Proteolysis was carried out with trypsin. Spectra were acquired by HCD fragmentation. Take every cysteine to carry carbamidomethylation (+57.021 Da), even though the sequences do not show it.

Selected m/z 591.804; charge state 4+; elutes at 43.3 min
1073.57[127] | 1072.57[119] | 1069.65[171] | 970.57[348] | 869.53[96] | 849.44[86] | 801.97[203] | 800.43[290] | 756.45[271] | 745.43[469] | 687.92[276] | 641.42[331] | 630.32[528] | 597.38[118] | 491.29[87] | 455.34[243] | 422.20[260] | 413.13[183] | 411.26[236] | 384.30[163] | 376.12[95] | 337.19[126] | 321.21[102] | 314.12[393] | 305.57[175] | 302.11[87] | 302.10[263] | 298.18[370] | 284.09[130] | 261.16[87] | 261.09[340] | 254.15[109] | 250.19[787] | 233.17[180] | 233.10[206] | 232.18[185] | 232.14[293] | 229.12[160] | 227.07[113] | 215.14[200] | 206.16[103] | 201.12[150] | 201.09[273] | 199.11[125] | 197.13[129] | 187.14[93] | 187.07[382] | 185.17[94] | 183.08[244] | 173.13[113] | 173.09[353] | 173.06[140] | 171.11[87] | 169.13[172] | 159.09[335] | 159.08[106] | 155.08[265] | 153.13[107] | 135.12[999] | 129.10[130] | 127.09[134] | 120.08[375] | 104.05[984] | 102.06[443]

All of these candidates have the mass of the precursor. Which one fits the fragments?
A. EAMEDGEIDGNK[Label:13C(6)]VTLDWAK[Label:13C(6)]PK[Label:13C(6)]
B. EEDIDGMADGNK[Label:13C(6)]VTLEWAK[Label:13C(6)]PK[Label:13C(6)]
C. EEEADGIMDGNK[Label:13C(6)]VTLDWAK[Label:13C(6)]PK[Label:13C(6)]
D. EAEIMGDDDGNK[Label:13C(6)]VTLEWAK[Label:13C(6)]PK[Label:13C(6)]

The answer is A. The number of matched b and y ions is 14 for A, 6 for B, 12 for C and 7 for D.

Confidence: confident, 99%
Identified fragments:
102.06	a1
104.05	immonium M
135.12	y1-18
153.13	y1
159.08	internal GE-28
159.09	immonium W
173.06	internal DG
173.09	a2
173.13	internal VT-28
183.08	b2-18
187.07	internal GE
187.14	internal TL-28
197.13	internal TL-18
201.09	b2
201.12	internal VT
206.16	internal AK[Label:13C(6)]
215.14	internal TL
229.12	internal ID
232.18	y2-18
233.10	internal ME-28
250.19	y2
261.09	internal ME
284.09	internal EDG-18
302.10	internal EDG
302.11	internal DW
314.12	b3-18
321.21	y5(2+)
376.12	internal MED
384.30	y3
455.34	y4
641.42	y5
687.92	y12(2+)
745.43	y13(2+)
756.45	y6
801.97	y14(2+)
869.53	y7
970.57	y8
1069.65	y9